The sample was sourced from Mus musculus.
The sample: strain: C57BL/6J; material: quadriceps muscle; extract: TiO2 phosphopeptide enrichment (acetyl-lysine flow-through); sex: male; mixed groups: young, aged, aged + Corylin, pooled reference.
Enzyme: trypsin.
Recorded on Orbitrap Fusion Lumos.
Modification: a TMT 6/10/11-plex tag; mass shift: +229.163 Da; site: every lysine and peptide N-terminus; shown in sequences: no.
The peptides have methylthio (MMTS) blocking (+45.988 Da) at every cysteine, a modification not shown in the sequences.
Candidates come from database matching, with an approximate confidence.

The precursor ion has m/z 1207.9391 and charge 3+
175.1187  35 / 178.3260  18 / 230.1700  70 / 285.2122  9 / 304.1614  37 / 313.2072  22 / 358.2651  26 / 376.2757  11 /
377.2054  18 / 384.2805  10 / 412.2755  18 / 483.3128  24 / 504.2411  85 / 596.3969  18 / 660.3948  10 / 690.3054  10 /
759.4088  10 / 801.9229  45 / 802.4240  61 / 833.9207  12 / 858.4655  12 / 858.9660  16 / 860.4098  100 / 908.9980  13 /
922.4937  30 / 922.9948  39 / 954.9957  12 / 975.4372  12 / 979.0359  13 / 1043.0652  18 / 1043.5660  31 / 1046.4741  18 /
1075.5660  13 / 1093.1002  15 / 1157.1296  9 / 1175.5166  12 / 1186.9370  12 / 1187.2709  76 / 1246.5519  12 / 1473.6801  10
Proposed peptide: M[Oxidation]VALM[Dioxidation]QEKNDLQLQVQAEADGLADAEER
Chance of being right: 40%
Neutral mass: 3620.795 Da
Fragment assignments:
y1 175.1187
cleaved tag 230.1700
y2 304.1614
b1 377.2054
b2-CH4SO 412.2755
b3-CH4SO 483.3128
y4 504.2411
b4-CH4SO 596.3969
b4 660.3948
y6 690.3054
y8 860.4098
y9 975.4372
y10 1046.4741
y11 1175.5166
y12 1246.5519
y14 1473.6801